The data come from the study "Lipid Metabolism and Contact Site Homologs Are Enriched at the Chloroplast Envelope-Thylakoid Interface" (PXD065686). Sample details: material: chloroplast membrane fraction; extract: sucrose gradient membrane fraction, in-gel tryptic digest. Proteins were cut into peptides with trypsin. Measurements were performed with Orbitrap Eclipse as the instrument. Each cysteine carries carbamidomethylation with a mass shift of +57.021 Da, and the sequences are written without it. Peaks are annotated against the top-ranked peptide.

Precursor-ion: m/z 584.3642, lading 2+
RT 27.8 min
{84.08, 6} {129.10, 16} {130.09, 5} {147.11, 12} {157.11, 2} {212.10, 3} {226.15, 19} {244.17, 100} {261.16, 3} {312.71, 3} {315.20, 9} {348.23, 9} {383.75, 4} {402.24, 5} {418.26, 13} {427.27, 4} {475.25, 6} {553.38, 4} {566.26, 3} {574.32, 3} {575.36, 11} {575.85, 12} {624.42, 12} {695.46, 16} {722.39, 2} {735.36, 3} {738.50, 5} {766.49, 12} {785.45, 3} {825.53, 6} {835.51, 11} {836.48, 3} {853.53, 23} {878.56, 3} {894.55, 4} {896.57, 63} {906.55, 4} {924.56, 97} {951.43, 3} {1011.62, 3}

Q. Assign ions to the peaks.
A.
* 84.08 = immonium K-NH3
* 129.10 = y1-H2O
* 130.09 = y1-NH3
* 147.11 = y1
* 226.15 = y2-H2O
* 244.17 = y2
* 312.71 = b6 2+
* 315.20 = y3
* 348.23 = b7 2+
* 383.75 = b8 2+
* 402.24 = y4
* 418.26 = b9-H2O 2+
* 427.27 = b9 2+
* 553.38 = b5
* 575.36 = precursor-H2O 2+
* 575.85 = precursor-NH3 2+
* 624.42 = b6
* 695.46 = b7
* 738.50 = a8
* 766.49 = b8
* 785.45 = y9
* 825.53 = a9
* 835.51 = b9-H2O
* 853.53 = b9
* 896.57 = a10
* 906.55 = b10-H2O
* 924.56 = b10
* 1011.62 = y11

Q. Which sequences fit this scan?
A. RLIVAAAASAPK
Confidence in the match: confident